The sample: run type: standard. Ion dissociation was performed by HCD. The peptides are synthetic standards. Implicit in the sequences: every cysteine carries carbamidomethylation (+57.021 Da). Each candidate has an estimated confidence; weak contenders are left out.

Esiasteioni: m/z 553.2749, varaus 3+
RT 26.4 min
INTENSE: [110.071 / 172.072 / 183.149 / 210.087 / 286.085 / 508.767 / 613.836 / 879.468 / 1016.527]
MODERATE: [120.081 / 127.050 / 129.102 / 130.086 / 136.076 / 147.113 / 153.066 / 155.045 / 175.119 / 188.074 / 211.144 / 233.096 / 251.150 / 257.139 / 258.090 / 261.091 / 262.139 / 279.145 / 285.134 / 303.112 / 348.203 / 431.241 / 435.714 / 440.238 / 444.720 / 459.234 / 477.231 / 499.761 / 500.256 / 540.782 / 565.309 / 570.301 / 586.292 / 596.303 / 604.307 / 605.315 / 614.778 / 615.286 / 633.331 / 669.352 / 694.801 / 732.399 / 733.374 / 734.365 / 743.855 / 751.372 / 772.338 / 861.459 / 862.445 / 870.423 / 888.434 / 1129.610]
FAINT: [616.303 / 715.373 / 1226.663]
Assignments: [(147.113, "y1"), (262.139, "y2"), (477.231, "y4"), (633.331, "y5"), (732.399, "y6"), (879.468, "y7"), (440.238, "y7^2"), (1016.527, "y8"), (508.767, "y8^2"), (1129.610, "y9"), (565.309, "y9^2"), (1226.663, "y10"), (613.836, "y10^2"), (172.072, "b2"), (303.112, "b3"), (129.102, "y1-H2O"), (130.086, "y1-NH3"), (616.303, "y5-NH3"), (715.373, "y6-NH3"), (861.459, "y7-H2O"), (862.445, "y7-NH3"), (499.761, "y8-H2O^2"), (500.256, "y8-NH3^2"), (669.352, "y11-H2O^2"), (155.045, "b2-NH3"), (286.085, "b3-NH3"), (183.149, "PI-CO internal"), (211.144, "PI internal"), (233.096, "ME-CO internal"), (251.150, "IH internal"), (257.139, "HF-CO internal"), (261.091, "ME internal"), (285.134, "HF internal"), (348.203, "PIH internal"), (110.071, "Imm-H"), (120.081, "Imm-F")]
Possible identities: {"GNMEPIHFVRSQDK": "high"}
Molecular formula: C71H112N22O22S
Theoretical neutral mass: 1656.8042 Da
Bond coverage: 11 of 13
Observed mass: 1656.803 Da
Residues the ladder does not order: G1-N2, S11-Q12